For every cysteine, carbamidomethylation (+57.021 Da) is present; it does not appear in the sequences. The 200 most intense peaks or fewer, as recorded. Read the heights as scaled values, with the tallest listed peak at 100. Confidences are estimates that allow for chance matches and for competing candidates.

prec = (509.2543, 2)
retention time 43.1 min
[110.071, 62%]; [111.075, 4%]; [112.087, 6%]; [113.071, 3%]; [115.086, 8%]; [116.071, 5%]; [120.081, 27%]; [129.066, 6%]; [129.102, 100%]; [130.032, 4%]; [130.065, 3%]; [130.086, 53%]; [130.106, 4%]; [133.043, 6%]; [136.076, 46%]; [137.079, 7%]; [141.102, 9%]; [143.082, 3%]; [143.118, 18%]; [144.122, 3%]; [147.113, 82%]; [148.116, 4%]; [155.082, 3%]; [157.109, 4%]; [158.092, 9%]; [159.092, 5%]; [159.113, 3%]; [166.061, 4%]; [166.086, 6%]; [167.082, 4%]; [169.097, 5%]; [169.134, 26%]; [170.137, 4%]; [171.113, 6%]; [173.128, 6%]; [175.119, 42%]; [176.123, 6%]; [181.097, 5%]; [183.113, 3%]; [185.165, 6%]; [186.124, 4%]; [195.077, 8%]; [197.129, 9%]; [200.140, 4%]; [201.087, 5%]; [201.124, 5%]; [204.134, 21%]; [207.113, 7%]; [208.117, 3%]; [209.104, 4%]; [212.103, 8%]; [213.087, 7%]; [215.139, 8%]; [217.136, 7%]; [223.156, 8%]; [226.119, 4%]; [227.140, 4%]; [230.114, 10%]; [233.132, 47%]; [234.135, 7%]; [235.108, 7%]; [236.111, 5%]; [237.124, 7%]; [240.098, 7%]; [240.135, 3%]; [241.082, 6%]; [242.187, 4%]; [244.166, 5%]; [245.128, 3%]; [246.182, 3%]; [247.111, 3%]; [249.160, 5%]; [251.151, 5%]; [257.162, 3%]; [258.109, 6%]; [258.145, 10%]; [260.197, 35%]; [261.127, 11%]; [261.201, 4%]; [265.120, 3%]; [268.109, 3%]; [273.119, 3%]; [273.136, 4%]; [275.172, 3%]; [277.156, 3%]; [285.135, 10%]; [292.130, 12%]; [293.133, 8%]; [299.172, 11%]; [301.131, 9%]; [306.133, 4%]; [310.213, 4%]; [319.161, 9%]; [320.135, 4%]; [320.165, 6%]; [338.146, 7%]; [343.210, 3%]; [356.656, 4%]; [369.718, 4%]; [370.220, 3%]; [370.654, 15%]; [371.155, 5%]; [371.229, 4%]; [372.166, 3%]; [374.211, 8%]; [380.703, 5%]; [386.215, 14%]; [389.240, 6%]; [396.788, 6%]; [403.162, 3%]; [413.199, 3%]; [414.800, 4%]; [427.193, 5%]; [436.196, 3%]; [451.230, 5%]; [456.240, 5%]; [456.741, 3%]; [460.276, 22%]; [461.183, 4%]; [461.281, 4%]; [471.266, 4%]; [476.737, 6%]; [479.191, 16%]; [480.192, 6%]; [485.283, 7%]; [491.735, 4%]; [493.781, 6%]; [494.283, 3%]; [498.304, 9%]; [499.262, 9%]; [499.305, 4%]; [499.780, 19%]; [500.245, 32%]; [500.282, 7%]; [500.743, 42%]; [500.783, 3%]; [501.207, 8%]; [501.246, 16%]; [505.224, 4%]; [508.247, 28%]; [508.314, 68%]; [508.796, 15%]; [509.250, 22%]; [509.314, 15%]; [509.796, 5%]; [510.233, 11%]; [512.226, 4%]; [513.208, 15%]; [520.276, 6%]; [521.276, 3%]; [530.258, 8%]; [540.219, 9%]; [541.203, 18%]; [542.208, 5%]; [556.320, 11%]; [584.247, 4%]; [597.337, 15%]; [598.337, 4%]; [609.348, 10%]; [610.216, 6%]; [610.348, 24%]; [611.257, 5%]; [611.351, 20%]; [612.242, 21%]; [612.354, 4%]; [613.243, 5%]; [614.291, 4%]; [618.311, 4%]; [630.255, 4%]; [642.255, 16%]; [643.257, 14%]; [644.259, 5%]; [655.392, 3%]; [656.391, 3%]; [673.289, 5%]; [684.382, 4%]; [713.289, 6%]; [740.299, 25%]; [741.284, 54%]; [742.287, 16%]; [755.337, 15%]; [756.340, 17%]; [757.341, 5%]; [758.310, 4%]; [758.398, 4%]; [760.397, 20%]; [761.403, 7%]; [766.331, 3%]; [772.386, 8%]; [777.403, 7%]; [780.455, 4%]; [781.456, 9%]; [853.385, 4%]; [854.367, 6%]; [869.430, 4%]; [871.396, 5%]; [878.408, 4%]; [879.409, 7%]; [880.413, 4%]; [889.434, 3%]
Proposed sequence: QEYHAEIK
Confidence: 99%
Theoretical neutral mass: 1016.4927 Da | Share of listed intensity explained: 44% | Bonds covered: 7 of 7 | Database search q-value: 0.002 | Organism: Dehalobacter restrictus | Peptide ends: one end was not made by the enzyme | Order taken from the database: none
Peak identities: 147.113 y1 +K, 260.197 y2 +I, 389.240 y3 +E, 460.276 y4 +A, 597.337 y5 +H, 299.172 y5(2+), 760.397 y6 +Y, 380.703 y6(2+), 889.434 y7 +E, 258.109 b2 +QE, 758.310 b6, 871.396 b7 +I, 129.102 y1-18, 130.086 y1-17, 242.187 y2-18, 371.229 y3-18, 240.098 b2-18, 241.082 b2-17, 403.162 b3-18, 540.219 b4-18, 541.203 b4-17, 611.257 b5-18, 612.242 b5-17, 306.133 b5-18(2+), 740.299 b6-18, 741.284 b6-17, 370.654 b6-18(2+), 853.385 b7-18, 854.367 b7-17, 427.193 b7-18(2+), 230.114 a2, 500.245 prec-18(2+), 500.743 prec-17(2+), 509.250 prec(2+), 201.087 internal-AE, 209.104 internal-HA, 273.136 internal-YH-28, 301.131 internal-YH, 320.135 internal-HAE-18, 338.146 internal-HAE, 372.166 internal-YHA, 451.230 internal-HAEI, 501.207 internal-EYHA, 110.071 immonium H, 136.076 immonium Y, 111.075 immonium H isotope, 137.079 immonium Y isotope, 148.116 y1 isotope, 261.201 y2 isotope, 371.155 b6-18(2+) isotope, 461.281 y4 isotope, 501.246 prec-17(2+) isotope, 542.208 b4-17 isotope, 598.337 y5 isotope, 613.243 b5-17 isotope, 742.287 b6-17 isotope, 761.403 y6 isotope

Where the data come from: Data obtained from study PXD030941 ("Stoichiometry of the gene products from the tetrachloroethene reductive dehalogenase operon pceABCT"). The biological material was derived from Dehalobacter restrictus. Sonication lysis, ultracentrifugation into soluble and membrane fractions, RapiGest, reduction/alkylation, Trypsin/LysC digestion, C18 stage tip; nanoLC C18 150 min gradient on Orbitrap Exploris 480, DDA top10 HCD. Peptides were produced with trypsin as the protease. Mass spectrometer: Orbitrap Exploris 480. Fragmentation method: HCD.